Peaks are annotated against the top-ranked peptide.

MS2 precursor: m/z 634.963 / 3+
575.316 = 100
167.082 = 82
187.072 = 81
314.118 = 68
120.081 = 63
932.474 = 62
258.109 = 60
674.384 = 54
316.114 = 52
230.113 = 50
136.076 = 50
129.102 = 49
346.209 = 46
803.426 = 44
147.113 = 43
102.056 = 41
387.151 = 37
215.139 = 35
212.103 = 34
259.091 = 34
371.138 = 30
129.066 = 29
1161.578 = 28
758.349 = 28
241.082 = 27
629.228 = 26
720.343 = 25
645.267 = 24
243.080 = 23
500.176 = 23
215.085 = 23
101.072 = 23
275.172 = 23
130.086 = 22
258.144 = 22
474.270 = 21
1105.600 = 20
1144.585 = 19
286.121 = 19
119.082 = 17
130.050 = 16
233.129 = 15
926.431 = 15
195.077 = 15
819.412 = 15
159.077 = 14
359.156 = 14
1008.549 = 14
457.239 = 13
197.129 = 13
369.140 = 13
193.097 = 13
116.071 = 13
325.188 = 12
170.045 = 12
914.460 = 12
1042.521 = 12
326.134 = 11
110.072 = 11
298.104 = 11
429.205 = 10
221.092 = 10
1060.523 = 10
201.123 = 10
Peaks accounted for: Imm-Q at 101.072; Imm-E at 102.056; internal-AG at 129.066; y_1-18 at 129.102; y_1-17 at 130.086; y_1 at 147.113; internal-GE-28 at 159.077; internal-GE at 187.072; internal-IT-18 at 197.129; internal-VT at 201.123; internal-TQ-18 at 212.103; a_2 at 215.085; internal-IT at 215.139; internal-TQ at 230.113; internal-EE-18 at 241.082; b_2 at 243.080; internal-QE at 258.109; y_2-17 at 258.144; internal-EE at 259.091; y_2 at 275.172; a_3 at 286.121; internal-GEE-18 at 298.104; b_3 at 314.118; internal-GEE at 316.114; y_3 at 346.209; internal-TQE at 359.156; internal-QEE-18 at 369.140; b_4 at 371.138; internal-QEE at 387.151; y_4-17 at 457.239; y_4 at 474.270; y_5 at 575.316; b_6 at 629.228; y_6 at 674.384; y_7 at 803.426; y_8-18 at 914.460; y_8 at 932.474; y_9-18 at 1042.521; y_9 at 1060.523; y_10 at 1161.578
Peptide candidates:
- (-17.03)-QMAGEEITQEEVTQAQK	firm, 99%
Mods: cyclisation to pyroglutamate on the N-terminus
Share of listed intensity explained: 71%
Backbone bonds with an ion: 14 of 16
From protein: UPF0342 protein YheA (yheA, O07542)
Species: Bacillus subtilis

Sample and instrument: Sample origin: Bacillus subtilis subsp. subtilis str. 168. Experimental condition: strain: 168. The protease used was trypsin. Spectrometer: Q Exactive.